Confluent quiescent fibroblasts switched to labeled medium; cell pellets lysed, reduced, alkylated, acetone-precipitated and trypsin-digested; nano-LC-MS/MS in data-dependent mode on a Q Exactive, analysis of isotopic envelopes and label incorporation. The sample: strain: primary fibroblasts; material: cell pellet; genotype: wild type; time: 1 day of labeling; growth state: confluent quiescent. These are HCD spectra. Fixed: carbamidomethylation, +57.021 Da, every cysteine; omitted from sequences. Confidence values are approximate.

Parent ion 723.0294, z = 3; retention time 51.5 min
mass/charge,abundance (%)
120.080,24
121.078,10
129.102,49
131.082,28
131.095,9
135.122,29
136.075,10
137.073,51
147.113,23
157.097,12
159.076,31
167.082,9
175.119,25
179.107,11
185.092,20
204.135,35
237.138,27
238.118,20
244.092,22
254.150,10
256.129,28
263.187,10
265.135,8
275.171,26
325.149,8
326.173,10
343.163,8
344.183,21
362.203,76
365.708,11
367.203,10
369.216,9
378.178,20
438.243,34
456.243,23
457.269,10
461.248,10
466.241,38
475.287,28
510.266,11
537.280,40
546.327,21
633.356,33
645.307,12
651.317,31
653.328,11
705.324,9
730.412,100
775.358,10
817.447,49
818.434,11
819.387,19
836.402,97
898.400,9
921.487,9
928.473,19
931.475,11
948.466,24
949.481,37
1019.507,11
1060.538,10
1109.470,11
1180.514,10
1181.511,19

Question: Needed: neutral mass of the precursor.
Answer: Using (m/z − 1.00728) × 3, the mass is 2166.066 Da.

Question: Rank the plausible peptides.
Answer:
#1 ASGLHANANLSADQSPSALSAGK: very strong, 98%

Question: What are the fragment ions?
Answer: 730.41: y8; 836.40: b9; 362.20: y4; 817.45: y9; 129.10: y1-18; 537.28: b6; 466.24: b5; 949.48: b10; 204.14: y2; 438.24: a5; 633.36: y7; 159.08: b2; 651.32: b7; 256.13: int(PSA); 475.29: y5; 131.08: a2; 275.17: y3; 147.11: y1; 456.24: int(PSALS); 244.09: int(DQ); 546.33: y6; 238.12: int(PSA-18); 185.09: int(SP); 928.47: y10-17; 157.10: int(SP-28); 931.48: b10-18; 365.71: y8(2+); 921.49: a10; 167.08: int(SP-18); 369.22: int(PSAL); 343.16: int(SPSA)

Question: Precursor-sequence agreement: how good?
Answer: The expected m/z is 723.0295, making the error -0.1 ppm.

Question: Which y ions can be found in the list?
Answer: y1, y2, y3, y4, y5, y6, y7, y8 and y9.